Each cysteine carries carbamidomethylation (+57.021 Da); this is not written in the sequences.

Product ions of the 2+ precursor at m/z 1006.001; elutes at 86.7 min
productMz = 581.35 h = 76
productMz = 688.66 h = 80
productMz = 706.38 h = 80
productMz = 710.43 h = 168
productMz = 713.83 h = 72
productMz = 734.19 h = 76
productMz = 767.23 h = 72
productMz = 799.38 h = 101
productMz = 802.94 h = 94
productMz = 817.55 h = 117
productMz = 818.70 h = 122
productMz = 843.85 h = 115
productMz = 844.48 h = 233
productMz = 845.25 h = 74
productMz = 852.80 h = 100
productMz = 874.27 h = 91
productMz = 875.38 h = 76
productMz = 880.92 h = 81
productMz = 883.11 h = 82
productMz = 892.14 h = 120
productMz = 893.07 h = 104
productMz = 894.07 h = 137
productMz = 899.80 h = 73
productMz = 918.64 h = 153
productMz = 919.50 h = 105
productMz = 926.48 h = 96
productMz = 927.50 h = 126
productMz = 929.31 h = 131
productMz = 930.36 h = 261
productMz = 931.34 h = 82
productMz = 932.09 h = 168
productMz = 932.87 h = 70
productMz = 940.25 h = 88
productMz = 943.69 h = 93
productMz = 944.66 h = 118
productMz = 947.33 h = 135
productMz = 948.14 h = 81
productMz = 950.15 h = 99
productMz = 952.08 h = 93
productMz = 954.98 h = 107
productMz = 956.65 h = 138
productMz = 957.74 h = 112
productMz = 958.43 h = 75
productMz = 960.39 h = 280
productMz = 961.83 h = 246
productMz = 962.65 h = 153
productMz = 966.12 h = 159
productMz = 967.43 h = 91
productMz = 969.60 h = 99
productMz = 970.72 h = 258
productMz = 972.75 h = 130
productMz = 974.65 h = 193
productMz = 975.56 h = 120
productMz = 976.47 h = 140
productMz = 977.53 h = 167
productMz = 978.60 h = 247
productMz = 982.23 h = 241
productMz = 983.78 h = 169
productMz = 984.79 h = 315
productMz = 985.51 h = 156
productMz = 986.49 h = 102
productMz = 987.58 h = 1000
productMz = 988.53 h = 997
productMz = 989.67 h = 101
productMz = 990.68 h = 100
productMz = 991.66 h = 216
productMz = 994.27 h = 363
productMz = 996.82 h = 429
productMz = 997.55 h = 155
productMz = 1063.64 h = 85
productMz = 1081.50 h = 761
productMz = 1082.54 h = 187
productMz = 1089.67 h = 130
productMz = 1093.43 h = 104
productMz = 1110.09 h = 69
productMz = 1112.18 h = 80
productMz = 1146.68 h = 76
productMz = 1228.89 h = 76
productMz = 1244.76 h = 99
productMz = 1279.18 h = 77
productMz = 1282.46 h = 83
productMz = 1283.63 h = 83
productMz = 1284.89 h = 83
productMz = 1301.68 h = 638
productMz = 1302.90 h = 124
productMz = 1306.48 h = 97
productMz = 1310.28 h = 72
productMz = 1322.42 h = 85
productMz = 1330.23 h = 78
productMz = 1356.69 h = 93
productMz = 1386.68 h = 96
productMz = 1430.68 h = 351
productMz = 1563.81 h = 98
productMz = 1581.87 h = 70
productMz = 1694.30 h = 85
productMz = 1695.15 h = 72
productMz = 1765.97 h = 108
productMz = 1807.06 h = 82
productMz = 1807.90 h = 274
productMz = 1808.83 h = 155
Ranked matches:
  (-17.03)-QIVSGLEGYYTEEELLGK, 0.99
PTMs: cyclisation to pyroglutamate on the N-terminus; Calculated mass: 2009.9834 Da; Backbone bonds with an ion: 10 of 17; Source protein: Methionine--tRNA ligase (metG, Q44951); Protein positions: 607-624; Organism: Borreliella burgdorferi; Measured neutral mass: 2009.987 Da; Order taken from the database: Q1-I2, S4-L6, G17-K18
Fragment ions:
817.55 y7
918.64 y8
1081.50 y9
1244.76 y10
1301.68 y11
1430.68 y12
844.48 y15++
894.07 y16++
581.35 b6
710.43 b7
1581.87 b14
1807.90 b16
996.82 prec-H2O++
919.50 y8 M+1
1082.54 y9 M+1
1808.83 b16 M+1

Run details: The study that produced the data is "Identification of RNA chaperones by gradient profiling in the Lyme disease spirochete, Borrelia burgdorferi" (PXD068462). Source organism: Borreliella burgdorferi. Gradient profiling of Borrelia burgdorferi lysate on a glycerol gradient to find RNA-binding proteins that co-sediment with small RNAs and nascent mRNAs. Proteins in each gradient fraction of one lysate were identified by label-free LC-MS/MS; candidate proteins were then tested for RNA chaperone activity in vitro. Conditions of this sample: run type: fraction series; strain: B31-5A4; material: cell lysate; medium: BSK-II medium; extract: glycerol gradient 10-40% fraction; fraction: fraction 1. The protease used was trypsin. Fragmentation by CID; spectra measured on LTQ Orbitrap Velos. Low-resolution MS/MS; allow 0.5 m/z on fragment masses.